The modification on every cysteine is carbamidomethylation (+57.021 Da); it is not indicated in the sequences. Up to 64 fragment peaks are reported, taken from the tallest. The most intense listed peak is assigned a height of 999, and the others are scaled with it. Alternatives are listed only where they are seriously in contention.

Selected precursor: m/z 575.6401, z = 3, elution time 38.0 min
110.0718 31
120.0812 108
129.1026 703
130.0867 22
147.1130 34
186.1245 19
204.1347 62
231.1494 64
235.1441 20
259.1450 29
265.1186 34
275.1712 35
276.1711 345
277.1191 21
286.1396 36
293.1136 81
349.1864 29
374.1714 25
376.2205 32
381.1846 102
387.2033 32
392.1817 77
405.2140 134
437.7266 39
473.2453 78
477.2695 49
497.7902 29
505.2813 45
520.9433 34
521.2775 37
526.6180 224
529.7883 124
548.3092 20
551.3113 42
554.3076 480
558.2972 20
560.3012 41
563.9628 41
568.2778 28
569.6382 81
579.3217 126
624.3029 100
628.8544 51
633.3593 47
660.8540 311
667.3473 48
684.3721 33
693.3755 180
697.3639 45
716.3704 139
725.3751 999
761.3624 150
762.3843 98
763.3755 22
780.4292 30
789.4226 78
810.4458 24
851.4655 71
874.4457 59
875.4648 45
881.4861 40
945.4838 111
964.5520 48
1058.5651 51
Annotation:
y1 147.1130
y2 204.1347
y3 275.1712
y4 376.2205
y5 477.2695
y6 624.3029
y7 761.3624
y7^2+ 381.1846
y8 874.4457
y8^2+ 437.7266
y9 945.4838
y9^2+ 473.2453
y10 1058.5651
y10^2+ 529.7883
y11^2+ 579.3217
y12^2+ 660.8540
y13^2+ 725.3751
y14^2+ 789.4226
y14^3+ 526.6180
b2 276.1711
b3 405.2140
b4 568.2778
b5 667.3473
b6 780.4292
b7 851.4655
b8 964.5520
b9^2+ 551.3113
y1-H2O 129.1026
y1-NH3 130.0867
y2-H2O 186.1245
y6-CH4SO 560.3012
y7-CH4SO 697.3639
y7-CH4SO^2+ 349.1864
y8-CH4SO 810.4458
y9-CH4SO 881.4861
y10-CH4SO^2+ 497.7902
y10-NH3^2+ 521.2775
y12-CH4SO^2+ 628.8544
y13-CH4SO^2+ 693.3755
y13-H2O^2+ 716.3704
b2-NH3 259.1450
b3-H2O 387.2033
prec-CH4SO^3+ 554.3076
prec-H2O^3+ 569.6382
int(EY-CO) 265.1186
int(EY) 293.1136
int(EYV-H2O) 374.1714
int(EYV) 392.1817
imm H 110.0718
imm F 120.0812
Peptide: FKEYVIALHM(+15.99)TTAGK (confident)
Calculated monoisotopic mass: 1723.8967 Da; Precursor mass error: +1.0 ppm; Share of listed intensity explained: 91%; Bond coverage: 14 of 14; From protein: Recoverin (RCVRN, P35243); Species: Homo sapiens; Residues whose order the peaks leave open: none

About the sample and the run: Sample source (organism): Homo sapiens. Frag. method: HCD.